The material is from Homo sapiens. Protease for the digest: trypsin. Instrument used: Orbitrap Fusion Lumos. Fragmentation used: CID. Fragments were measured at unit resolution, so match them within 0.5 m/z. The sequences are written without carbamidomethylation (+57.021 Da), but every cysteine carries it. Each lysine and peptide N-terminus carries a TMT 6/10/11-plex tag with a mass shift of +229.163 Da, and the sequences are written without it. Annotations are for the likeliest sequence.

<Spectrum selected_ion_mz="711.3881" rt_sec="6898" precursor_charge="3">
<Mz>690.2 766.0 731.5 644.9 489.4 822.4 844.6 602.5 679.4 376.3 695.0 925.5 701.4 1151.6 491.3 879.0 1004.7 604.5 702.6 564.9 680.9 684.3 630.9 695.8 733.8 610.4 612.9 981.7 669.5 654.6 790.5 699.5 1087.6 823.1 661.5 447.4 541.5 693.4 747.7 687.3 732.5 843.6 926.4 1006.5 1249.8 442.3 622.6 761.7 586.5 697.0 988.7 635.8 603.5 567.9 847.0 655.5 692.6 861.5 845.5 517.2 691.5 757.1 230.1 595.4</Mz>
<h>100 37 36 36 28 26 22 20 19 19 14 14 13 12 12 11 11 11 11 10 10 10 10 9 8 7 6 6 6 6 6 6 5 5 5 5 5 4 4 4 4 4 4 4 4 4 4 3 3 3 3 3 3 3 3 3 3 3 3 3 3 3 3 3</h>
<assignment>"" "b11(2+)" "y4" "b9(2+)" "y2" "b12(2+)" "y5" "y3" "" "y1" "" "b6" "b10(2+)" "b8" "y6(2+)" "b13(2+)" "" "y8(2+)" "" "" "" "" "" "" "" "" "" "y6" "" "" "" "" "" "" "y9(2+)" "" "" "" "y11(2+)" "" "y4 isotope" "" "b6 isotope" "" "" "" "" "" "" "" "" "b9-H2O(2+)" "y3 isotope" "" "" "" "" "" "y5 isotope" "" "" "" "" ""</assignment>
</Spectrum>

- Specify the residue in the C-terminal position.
  K, lysine.

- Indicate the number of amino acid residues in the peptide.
  Residues: 14.

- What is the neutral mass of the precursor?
  2131.142 Da [(m/z − 1.00728) × 3].

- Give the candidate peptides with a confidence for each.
  DFM[Oxidation]ATNPEHLEILK, almost certain

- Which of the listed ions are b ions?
  b6, b8, b9, b10, b11, b12 and b13.